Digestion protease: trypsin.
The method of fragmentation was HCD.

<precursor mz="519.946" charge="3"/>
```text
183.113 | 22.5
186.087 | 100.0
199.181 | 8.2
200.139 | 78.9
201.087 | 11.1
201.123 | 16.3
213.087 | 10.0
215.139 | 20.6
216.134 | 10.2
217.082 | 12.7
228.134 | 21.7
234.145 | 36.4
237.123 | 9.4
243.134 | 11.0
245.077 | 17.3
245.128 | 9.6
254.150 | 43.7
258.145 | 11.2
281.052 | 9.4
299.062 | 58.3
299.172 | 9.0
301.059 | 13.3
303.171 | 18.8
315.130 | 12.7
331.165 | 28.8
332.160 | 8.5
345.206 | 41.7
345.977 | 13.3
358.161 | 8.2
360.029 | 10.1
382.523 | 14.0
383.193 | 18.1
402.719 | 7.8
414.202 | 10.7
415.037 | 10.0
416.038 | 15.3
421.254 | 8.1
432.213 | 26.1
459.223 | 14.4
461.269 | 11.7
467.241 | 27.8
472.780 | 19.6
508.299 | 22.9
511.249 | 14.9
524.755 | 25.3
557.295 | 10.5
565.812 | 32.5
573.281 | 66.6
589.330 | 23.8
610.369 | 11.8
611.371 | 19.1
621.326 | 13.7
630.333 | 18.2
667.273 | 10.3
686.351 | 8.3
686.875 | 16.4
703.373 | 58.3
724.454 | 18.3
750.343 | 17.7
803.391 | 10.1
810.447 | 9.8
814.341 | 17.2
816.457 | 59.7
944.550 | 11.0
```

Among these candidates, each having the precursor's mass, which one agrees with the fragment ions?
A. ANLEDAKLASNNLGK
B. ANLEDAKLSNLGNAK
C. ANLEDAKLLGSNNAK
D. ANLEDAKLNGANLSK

Answer: D
Matched b and y fragment ions: 11 for A, 10 for B, 10 for C and 13 for D.

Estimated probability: 99%
Assigned peaks: 186.087 -> b2, 216.134 -> y2-H2O, 234.145 -> y2, 258.145 -> y5-NH3^2, 299.172 -> b3, 358.161 -> int(LED), 461.269 -> y4, 472.780 -> y9^2, 508.299 -> y10^2, 557.295 -> y11-NH3^2, 565.812 -> y11^2, 589.330 -> y6, 621.326 -> y12-H2O^2, 630.333 -> y12^2, 686.351 -> y7-NH3, 686.875 -> y13^2, 703.373 -> y7, 816.457 -> y8, 944.550 -> y9